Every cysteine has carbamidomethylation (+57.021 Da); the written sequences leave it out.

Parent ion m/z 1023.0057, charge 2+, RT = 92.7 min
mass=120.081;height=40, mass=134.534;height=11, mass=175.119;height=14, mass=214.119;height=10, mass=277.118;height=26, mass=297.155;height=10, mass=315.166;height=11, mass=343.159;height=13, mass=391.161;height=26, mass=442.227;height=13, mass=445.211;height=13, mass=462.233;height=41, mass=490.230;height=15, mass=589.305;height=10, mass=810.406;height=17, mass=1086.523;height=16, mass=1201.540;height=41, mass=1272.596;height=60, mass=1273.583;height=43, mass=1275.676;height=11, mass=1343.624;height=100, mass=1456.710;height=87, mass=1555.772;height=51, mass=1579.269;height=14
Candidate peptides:
* FEGGVVIAADM(diox)LGSYGSLAR (high)
Formula: C89H141N23O30S; Calculated monoisotopic mass: 2043.9935 Da; Precursor mass error: +1.6 ppm; Matched intensity: 82%; Cleavages seen: 10 of 19; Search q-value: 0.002; Source protein: Proteasome subunit beta type-4 (PSMB4, P28070); Location: 61-80; Measured neutral mass: 2043.997 Da; Order not shown by the fragments: F1-E2, M11-L12, G13-A19
Assigned peaks:
m/z 120.081: immonium F
m/z 175.119: y1
m/z 214.119: internal-GGV
m/z 277.118: b2
m/z 343.159: internal-EGGV
m/z 391.161: b4
m/z 462.233: a5
m/z 490.230: b5
m/z 589.305: b6
m/z 810.406: y8
m/z 1086.523: y10
m/z 1201.540: y11
m/z 1272.596: y12
m/z 1343.624: y13
m/z 1456.710: y14
m/z 1555.772: y15

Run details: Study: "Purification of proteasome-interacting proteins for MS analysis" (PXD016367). The origin of the sample is Homo sapiens. Recorded for this sample: strain: HCT116; material: cells; genotype: PSMD6-EGFP-3xFLAG knock-in (homozygous); treatment: formaldehyde cross-linking 0.2%; extract: anti-FLAG pull-down, FLAG peptide elution. Protease: trypsin. Recorded with HCD fragmentation (instrument: Q Exactive).